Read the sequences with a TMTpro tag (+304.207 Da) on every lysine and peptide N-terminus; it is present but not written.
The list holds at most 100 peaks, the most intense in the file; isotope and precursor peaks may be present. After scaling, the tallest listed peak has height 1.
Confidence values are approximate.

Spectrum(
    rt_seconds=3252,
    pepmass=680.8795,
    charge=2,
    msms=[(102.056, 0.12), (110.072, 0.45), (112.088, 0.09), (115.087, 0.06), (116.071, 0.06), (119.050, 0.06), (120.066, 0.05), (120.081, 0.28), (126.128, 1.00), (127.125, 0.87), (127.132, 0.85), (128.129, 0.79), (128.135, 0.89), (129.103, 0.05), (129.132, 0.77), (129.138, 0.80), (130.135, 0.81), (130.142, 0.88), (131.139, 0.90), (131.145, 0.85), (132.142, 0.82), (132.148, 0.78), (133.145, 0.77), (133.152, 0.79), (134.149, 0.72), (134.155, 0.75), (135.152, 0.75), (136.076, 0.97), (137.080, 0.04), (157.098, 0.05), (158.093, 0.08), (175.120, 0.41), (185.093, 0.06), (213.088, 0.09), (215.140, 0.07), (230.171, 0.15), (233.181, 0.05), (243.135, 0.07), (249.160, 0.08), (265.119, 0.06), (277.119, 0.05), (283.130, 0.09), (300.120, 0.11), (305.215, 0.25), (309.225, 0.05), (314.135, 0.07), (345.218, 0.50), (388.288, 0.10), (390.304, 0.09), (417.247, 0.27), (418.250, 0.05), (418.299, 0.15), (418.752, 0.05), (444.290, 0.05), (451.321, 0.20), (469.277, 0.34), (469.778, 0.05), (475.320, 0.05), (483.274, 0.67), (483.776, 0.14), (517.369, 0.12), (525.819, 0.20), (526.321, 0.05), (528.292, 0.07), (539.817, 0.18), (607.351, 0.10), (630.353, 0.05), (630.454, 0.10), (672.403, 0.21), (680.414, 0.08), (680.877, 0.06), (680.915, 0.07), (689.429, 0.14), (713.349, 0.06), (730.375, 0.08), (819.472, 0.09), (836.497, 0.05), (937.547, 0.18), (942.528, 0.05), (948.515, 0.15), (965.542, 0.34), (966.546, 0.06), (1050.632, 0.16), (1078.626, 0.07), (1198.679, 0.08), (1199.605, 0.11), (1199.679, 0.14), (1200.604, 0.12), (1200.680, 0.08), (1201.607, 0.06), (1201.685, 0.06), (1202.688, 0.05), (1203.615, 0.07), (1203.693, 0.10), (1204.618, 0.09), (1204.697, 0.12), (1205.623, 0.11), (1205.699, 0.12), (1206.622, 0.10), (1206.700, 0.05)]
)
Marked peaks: 102.056 (y1-H2O+) | 112.088 (immonium R-NH3) | 120.066 (y1+) | 120.081 (immonium F) | 126.128 (tag reporter) | 127.125 (tag reporter) | 127.132 (tag reporter) | 128.129 (tag reporter) | 128.135 (tag reporter) | 129.132 (tag reporter) | 129.138 (tag reporter) | 130.135 (tag reporter) | 130.142 (tag reporter) | 131.139 (tag reporter) | 131.145 (tag reporter) | 132.142 (tag reporter) | 132.148 (tag reporter) | 133.145 (tag reporter) | 133.152 (tag reporter) | 134.149 (tag reporter) | 134.155 (tag reporter) | 135.152 (tag reporter) | 136.076 (immonium Y) | 137.080 (immonium Y isotope) | 265.119 (y2-H2O+) | 283.130 (y2+) | 305.215 (cleaved tag) | 483.274 (b5++) | 483.776 (b5++ isotope) | 539.817 (b6++) | 672.403 (b3-NH3+) | 680.877 (precursor++) | 689.429 (b3+) | 819.472 (b4-NH3+) | 836.497 (b4+) | 937.547 (a5+) | 948.515 (b5-NH3+) | 965.542 (b5+) | 966.546 (b5+ isotope) | 1050.632 (a6+) | 1078.626 (b6+)
Hits: {"RIDFELYT": "98%"}
PTMs: only the fixed ones; Error: +6.3 ppm; Bonds covered: 5 of 7; Protein match: CD2 antigen cytoplasmic tail-binding protein 2 (Cd2bp2, Q9CWK3); Precursor neutral mass: 1359.744 Da

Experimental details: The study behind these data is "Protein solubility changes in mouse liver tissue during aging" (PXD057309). Sample origin: Mus musculus. Conditions of this sample: run type: fraction series; material: liver; fraction: 40. Proteolysis was carried out with trypsin. Instrument: Orbitrap Exploris 480; fragmentation: HCD.